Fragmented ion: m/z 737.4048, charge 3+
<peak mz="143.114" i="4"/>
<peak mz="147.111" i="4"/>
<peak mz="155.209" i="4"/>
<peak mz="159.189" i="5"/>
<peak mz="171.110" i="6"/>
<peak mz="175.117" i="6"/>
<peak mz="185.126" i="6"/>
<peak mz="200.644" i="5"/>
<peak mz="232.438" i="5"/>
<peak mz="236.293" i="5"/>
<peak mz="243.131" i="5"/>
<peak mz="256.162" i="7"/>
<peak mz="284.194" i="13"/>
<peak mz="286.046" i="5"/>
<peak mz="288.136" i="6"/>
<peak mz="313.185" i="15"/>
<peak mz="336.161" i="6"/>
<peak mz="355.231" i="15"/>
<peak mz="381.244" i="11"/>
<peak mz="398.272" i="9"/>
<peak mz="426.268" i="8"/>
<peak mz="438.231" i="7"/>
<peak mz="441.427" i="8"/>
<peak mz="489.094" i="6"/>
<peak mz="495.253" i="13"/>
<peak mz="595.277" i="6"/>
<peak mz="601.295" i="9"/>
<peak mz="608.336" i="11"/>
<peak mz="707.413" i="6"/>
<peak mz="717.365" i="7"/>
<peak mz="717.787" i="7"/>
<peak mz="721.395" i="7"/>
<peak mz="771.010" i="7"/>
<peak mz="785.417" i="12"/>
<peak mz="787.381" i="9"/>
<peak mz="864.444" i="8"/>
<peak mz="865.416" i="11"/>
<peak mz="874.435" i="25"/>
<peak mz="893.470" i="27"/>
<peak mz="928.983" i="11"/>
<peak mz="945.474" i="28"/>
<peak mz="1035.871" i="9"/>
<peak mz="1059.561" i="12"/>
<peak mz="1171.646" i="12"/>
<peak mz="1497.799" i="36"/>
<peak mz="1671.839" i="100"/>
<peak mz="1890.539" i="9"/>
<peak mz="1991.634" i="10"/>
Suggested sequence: GLIAAICAGPTALLAHEIGFGSK, probability 99%
Modifications: none | Molecular formula: C100H164N26O28S | Matched intensity: 56% | Source protein: Parkinson disease protein 7 (PARK7, Q99497) | Location: 100-122 | Protein's organism: Homo sapiens | Observed mass: 2209.193 Da
Ions assigned: 147.111 y1, 438.231 y4, 495.253 y5, 608.336 y6, 874.435 y8, 945.474 y9, 1171.646 y11, 1497.799 y15, 1671.839 y17, 171.110 b2, 284.194 b3, 355.231 b4, 426.268 b5, 143.114 a2, 398.272 a5, 185.126 int. IA, 243.131 int. EI, 256.162 int. IAA, 288.136 int. AIC

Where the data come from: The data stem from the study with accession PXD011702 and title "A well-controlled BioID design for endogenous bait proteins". The sample under study is from Homo sapiens. The study develops a BioID proximity-labelling design for endogenous p53 in which a T2A-BirA* module is knocked into the TP53 locus and a base editor converts T2A cleavage into a p53-BirA* fusion, giving isogenic control and bait populations. Endogenous-design samples are compared with forced overexpression of p53-BirA* and parental controls by label-free quantification after doxorubicin treatment, in biological triplicate. Recorded for this sample: strain: HCT116; material: cells; treatment: doxorubicin and biotin; dose: doxorubicin 1 µM; biotin 50 µM; time: 24 h; medium: McCoy's 5A with dialyzed FBS; extract: streptavidin enrichment of biotinylated proteins. Peptides were generated by digestion with trypsin. The mass spectrometer was Q Exactive. Fragments with a clear isotope pattern were recalculated as singly charged ions.